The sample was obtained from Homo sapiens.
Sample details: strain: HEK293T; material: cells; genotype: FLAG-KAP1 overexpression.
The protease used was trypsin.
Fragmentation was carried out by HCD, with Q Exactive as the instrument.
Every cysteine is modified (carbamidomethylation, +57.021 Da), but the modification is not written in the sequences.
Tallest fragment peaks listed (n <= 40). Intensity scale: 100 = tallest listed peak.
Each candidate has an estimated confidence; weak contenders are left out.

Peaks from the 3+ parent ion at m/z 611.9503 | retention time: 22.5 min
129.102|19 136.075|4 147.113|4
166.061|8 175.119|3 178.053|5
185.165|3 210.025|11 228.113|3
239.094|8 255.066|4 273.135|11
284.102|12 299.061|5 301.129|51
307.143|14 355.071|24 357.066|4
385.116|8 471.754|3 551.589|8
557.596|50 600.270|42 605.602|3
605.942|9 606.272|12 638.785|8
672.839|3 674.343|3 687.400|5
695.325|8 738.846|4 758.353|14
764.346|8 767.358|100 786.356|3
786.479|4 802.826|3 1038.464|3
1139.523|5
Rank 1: YHGSIHTGERPYECK (prob. 0.99)
Theoretical neutral mass: 1832.8264 Da
Precursor error: +1.4 ppm
Share of listed intensity explained: 64%
Bonds covered: 8 of 14
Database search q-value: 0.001
Organism: Homo sapiens
Stretches of unproven order: S4-I5, G8-E13
Peak assignments:
129.102|19 [y1-H2O] 136.075|4 [Imm-Y] 147.113|4 [y1]
166.061|8 [n/a] 175.119|3 [n/a] 178.053|5 [n/a]
185.165|3 [n/a] 210.025|11 [n/a] 228.113|3 [n/a]
239.094|8 [n/a] 255.066|4 [n/a] 273.135|11 [a2]
284.102|12 [n/a] 299.061|5 [n/a] 301.129|51 [b2]
307.143|14 [y2] 355.071|24 [n/a] 357.066|4 [n/a]
385.116|8 [n/a] 471.754|3 [n/a] 551.589|8 [n/a]
557.596|50 [y14+++] 600.270|42 [n/a] 605.602|3 [n/a]
605.942|9 [precursor-H2O+++] 606.272|12 [precursor-NH3+++] 638.785|8 [y10++]
672.839|3 [n/a] 674.343|3 [n/a] 687.400|5 [n/a]
695.325|8 [b6] 738.846|4 [y12++] 758.353|14 [y13-H2O++]
764.346|8 [b13++] 767.358|100 [y13++] 786.356|3 [n/a]
786.479|4 [n/a] 802.826|3 [n/a] 1038.464|3 [y8]
1139.523|5 [n/a]